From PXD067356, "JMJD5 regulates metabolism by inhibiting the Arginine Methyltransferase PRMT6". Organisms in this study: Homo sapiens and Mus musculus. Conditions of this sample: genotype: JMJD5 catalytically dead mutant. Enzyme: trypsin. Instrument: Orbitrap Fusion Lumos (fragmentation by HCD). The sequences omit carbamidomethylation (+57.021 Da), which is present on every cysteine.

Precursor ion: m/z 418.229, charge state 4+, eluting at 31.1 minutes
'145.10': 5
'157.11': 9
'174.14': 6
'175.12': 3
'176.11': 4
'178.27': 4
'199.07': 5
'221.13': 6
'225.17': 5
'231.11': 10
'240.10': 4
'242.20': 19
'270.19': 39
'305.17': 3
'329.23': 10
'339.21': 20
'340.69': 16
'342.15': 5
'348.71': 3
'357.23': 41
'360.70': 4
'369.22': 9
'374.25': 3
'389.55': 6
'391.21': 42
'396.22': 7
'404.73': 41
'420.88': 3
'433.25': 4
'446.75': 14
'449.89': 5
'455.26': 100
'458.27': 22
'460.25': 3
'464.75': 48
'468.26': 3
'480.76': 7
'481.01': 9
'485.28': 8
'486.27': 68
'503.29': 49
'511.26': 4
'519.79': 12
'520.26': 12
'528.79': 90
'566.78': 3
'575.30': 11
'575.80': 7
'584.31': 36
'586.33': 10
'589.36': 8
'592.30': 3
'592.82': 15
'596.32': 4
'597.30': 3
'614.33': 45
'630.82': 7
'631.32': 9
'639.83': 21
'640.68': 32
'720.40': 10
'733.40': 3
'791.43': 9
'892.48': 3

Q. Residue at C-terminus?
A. Lysine (K)

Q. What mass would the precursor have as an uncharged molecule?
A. In daltons, 1668.887, from (m/z − 1.00728) × 4.

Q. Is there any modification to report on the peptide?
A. No, there is none to report.

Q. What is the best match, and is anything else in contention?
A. RISEQFTAMFRRK (confidence 99%)

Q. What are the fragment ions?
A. {"y(5)++": 369.22, "y(6)++": 404.73, "y(7)++": 455.26, "y(8)++": 528.79, "y(9)++": 592.82, "b(2)": 270.19, "b(3)": 357.23, "b(4)": 486.27, "b(5)": 614.33, "y(4)-NH3": 589.36, "y(5)-NH3": 720.40, "y(5)-NH3++": 360.70, "y(6)-NH3": 791.43, "y(6)-NH3++": 396.22, "y(7)-NH3": 892.48, "y(7)-NH3++": 446.75, "y(8)-H2O++": 519.79, "y(9)-NH3++": 584.31, "b(3)-H2O": 339.21, "b(4)-H2O": 468.26, "b(5)-H2O": 596.32, "b(5)-NH3": 597.30, "a(2)": 242.20, "a(3)": 329.23, "a(4)": 458.27, "a(5)": 586.33}

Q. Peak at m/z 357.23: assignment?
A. m/z 357.23 is b(3): the first 3 residues (RIS), charge 1+.

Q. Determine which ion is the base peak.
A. Ion: y(7)++. m/z: 455.26. Corresponds to the last 7 residues (TAMFRRK), charge 2+.

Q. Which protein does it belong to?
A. Tubulin beta-3 chain (TUBB3, Q13509, Homo sapiens), residues 380 to 392; the same sequence is also encoded elsewhere (other genes: 6).

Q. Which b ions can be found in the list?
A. b2, b3, b4 and b5.